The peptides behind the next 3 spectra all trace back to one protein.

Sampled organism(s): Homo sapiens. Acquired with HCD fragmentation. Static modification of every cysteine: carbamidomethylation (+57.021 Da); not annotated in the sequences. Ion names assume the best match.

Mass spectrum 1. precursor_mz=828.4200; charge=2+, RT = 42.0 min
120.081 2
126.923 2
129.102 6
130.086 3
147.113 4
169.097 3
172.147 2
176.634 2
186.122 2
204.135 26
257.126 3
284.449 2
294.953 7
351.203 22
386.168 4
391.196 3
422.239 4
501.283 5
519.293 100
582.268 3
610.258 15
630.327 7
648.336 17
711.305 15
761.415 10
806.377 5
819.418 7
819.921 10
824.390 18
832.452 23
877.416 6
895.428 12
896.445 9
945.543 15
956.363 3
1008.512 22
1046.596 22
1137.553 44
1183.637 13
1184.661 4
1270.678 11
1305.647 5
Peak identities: [(120.081, "imm F"), (129.102, "y1-H2O"), (130.086, "y1-NH3"), (147.113, "y1"), (169.097, "internal-PA"), (186.122, "y2-H2O"), (204.135, "y2"), (257.126, "b3"), (351.203, "y3"), (386.168, "b4"), (422.239, "y4"), (519.293, "y5"), (610.258, "b6"), (630.327, "y6-H2O"), (648.336, "y6"), (711.305, "b7"), (761.415, "y7"), (806.377, "b8-H2O"), (819.418, "precursor-H2O²⁺"), (819.921, "precursor-H2O²⁺ 13C"), (824.390, "b8"), (832.452, "y8"), (877.416, "b9-H2O"), (895.428, "b9"), (945.543, "y9"), (1008.512, "b10"), (1046.596, "y10"), (1137.553, "b11"), (1183.637, "y11"), (1270.678, "y12"), (1305.647, "b13")]
Possible identities:
1. AGQESHTLALEPAFGK (0.99)

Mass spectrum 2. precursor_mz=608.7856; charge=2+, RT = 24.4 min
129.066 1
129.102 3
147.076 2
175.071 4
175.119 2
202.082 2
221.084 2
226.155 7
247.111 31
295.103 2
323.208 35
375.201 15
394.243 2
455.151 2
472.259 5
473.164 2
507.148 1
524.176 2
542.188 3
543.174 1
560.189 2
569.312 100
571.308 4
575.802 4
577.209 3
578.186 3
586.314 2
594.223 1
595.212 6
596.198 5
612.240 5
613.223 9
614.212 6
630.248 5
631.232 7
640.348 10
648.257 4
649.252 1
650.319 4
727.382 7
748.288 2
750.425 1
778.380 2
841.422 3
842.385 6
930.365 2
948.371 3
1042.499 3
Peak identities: [(147.076, "a2"), (175.071, "b2"), (202.082, "internal-SN"), (226.155, "internal-PK"), (247.111, "y2"), (323.208, "internal-PPK"), (394.243, "internal-APPK"), (472.259, "y4"), (473.164, "b5-NH3"), (560.189, "b6-NH3"), (569.312, "y5"), (630.248, "b7-H2O"), (631.232, "b7-NH3"), (640.348, "y6"), (648.257, "b7"), (727.382, "y7"), (841.422, "y8"), (1042.499, "y10")]
Possible identities:
1. SSSNNSAPPKPM (0.99)

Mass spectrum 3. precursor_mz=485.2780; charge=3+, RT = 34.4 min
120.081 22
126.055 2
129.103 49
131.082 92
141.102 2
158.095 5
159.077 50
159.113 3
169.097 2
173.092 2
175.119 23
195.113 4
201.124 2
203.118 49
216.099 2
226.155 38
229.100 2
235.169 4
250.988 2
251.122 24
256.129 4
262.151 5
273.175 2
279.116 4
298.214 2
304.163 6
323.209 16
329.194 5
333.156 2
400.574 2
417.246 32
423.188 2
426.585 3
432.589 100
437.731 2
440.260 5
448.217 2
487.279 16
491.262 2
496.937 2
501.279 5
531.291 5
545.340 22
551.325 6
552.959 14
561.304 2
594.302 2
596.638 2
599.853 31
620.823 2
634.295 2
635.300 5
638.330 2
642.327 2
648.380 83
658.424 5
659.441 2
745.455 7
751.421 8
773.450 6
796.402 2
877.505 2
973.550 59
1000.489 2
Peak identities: [(131.082, "a2"), (141.102, "internal-AP-CO"), (159.077, "b2"), (169.097, "internal-AP"), (175.119, "y1"), (195.113, "internal-PP"), (201.124, "internal-SL"), (226.155, "internal-PK"), (229.100, "internal-PM"), (256.129, "b3"), (273.175, "y4²⁺"), (304.163, "y2"), (323.209, "internal-PPK"), (417.246, "y3"), (432.589, "y11³⁺"), (487.279, "y8²⁺"), (545.340, "y4"), (551.325, "y9²⁺"), (561.304, "b6-NH3"), (599.853, "y10²⁺"), (638.330, "internal-PPKPMS"), (648.380, "y11²⁺"), (658.424, "y5"), (745.455, "y6"), (796.402, "b8"), (973.550, "y8")]
Possible identities:
1. SAPPKPMSLKIER (0.99)

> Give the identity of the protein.
T-complex protein 10A homolog 1 (TCP10L, Q8TDR4).

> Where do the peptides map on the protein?
AGQESHTLALEPAFGK (113-128), SSSNNSAPPKPM (157-168), SAPPKPMSLKIER (162-174).

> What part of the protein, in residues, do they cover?
The peptides include 34 of the 215 residues of the protein (16%).